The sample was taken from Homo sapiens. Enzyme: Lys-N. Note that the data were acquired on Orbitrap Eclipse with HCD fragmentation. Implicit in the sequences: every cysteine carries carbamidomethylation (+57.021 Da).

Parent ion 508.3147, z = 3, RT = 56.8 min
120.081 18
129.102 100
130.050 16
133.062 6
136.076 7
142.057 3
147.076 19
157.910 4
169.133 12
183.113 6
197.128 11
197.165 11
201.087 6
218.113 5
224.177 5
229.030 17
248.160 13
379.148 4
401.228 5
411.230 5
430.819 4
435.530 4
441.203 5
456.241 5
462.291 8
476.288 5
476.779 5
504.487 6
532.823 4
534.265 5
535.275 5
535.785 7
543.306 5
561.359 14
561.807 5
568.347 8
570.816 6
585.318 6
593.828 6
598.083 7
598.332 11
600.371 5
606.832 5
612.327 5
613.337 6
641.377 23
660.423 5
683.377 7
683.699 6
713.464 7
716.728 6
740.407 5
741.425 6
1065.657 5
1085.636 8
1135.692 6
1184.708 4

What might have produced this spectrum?
1. KLPVEDKIRIIAQ [near certain, 99%]

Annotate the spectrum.
ion	m/z
y1-17	130.050
y1	147.076
y2-17	201.087
y2	218.113
b2-18	224.177
y11(2+)	641.377
y6	713.464
y9	1085.636
y10	1184.708

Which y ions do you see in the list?
y1, y2, y6, y9, y10 and y11.

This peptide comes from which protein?
C-1-tetrahydrofolate synthase, cytoplasmic (MTHFD1, P11586), residues 819 to 831.

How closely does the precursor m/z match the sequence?
Compared with the calculated m/z (508.3154), the error amounts to -1.3 ppm.